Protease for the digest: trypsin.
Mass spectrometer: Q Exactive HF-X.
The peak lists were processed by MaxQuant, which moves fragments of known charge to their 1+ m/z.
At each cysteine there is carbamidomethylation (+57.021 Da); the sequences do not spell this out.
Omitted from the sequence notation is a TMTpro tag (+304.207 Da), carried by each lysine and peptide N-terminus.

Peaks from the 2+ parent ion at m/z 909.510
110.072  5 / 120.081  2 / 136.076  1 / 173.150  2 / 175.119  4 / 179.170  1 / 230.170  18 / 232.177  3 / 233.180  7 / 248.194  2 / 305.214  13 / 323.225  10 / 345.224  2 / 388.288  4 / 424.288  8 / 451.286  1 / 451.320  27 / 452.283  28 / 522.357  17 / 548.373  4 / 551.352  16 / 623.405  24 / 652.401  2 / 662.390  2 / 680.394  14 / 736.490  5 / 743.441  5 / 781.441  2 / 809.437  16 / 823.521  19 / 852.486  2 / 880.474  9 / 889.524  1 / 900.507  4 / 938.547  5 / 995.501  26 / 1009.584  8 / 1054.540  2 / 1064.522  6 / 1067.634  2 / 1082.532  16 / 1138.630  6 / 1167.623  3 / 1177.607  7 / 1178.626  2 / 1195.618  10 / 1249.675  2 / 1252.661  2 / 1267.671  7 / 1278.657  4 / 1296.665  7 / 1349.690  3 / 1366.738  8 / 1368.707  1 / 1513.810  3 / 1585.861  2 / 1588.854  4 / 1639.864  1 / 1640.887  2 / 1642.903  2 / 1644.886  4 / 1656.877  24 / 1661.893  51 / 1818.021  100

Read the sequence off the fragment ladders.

At charge 2+, a precursor m/z of 909.510 gives a neutral mass of 1817.005 Da.

The y series goes from the C-terminus, and its starting value is water plus a proton (19.018):
y1 451.320: +432.302 = K(+304.21)
y2 522.357: +71.037 = A
y3 623.405: +101.048 = T
y4 736.490: +113.085 = L/I
y5 823.521: +87.031 = S
y6 938.547: +115.026 = D
y7 1009.584: +71.037 = A
y8 1138.630: +129.046 = E
y9 1267.671: +129.041 = E
y10 1366.738: +99.067 = V
From the last y ion up to MH+: 451.27 = F with the terminal +304.21

The b ladder begins at 1.007 (a proton) and is read from the N-terminus:
b1 452.283: +451.276 = F with the terminal +304.21
b2 551.352: +99.069 = V
b3 680.394: +129.042 = E
b4 809.437: +129.043 = E
b5 880.474: +71.037 = A
b6 995.501: +115.027 = D
b7 1082.532: +87.031 = S
b8 1195.618: +113.086 = L/I
b9 1296.665: +101.047 = T
From: last b ion; to: whole peptide (MH+ - H2O); difference: 503.34 = tentatively A + K(+304.21), order unknown

Sequence matched: FVEEADSITAK (theoretical mass 1817.007 Da). These steps cannot tell L from I.

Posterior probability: 0.99
Fragment matches: y1 451.320 | y2 522.357 | y3 623.405 | y4 736.490 | y5 823.521 | y6 938.547 | y7 1009.584 | y8 1138.630 | y9 1267.671 | y10 1366.738 | b1 452.283 | b2 551.352 | b3 680.394 | b4 809.437 | b5 880.474 | b6 995.501 | b7 1082.532 | b8 1195.618 | b9 1296.665 | b7-18 1064.522 | b8-18 1177.607 | b9-18 1278.657 | b10-18 1349.690 | a1 424.288 | a3 652.401 | a4 781.441 | a7 1054.540 | a8 1167.623 | p-18^2+ 900.507 | p 1818.021 | imm. F 120.081 | whole tag 305.214